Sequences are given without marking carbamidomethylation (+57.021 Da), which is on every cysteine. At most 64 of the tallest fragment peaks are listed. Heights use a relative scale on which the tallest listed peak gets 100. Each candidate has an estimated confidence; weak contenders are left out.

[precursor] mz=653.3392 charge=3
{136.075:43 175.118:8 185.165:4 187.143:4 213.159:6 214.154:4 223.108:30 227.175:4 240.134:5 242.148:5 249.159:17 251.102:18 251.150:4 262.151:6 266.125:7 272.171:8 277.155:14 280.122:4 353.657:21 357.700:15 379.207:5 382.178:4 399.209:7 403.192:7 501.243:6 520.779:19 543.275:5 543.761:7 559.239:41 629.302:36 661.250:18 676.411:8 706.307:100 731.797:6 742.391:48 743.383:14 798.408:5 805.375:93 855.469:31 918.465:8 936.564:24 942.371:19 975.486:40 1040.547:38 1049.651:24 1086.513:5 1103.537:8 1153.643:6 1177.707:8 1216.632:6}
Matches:
#1 SYLHQILQGIVFCHSR (0.99)
PTMs: only the fixed ones
Chemical formula: C88H136N26O23S
Monoisotopic mass: 1956.9992 Da
Precursor mass error: -1.8 ppm
Bonds covered: 13 of 15
Matched peaks:
immonium Y	136.075
y1	175.118
internal-IV-CO	185.165
internal-IV	213.159
internal-QI-CO	214.154
a2	223.108
internal-IL	227.175
internal-QI	242.148
internal-YL-CO	249.159
b2	251.102
internal-LH	251.150
y2	262.151
internal-HQ	266.125
internal-YL	277.155
y4(2+)	280.122
y5(2+)	353.657
internal-LHQ	379.207
y3-NH3	382.178
y3	399.209
y6(2+)	403.192
b4	501.243
b9(2+)	520.779
y9-NH3(2+)	543.761
y4	559.239
b5	629.302
y5	706.307
b6	742.391
y6	805.375
b7	855.469
y7	918.465
y8	975.486
b9	1040.547
y9-NH3	1086.513
y9	1103.537
b10	1153.643
y10	1216.632

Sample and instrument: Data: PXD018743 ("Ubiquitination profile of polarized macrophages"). The sample was sourced from Mus musculus. Conditions of this sample: material: macrophages; treatment: vehicle (PBS); extract: K-ε-GG ubiquitin remnant peptide enrichment. Cleaved with trypsin. Peptides were fragmented with HCD and the spectra were recorded on Q Exactive.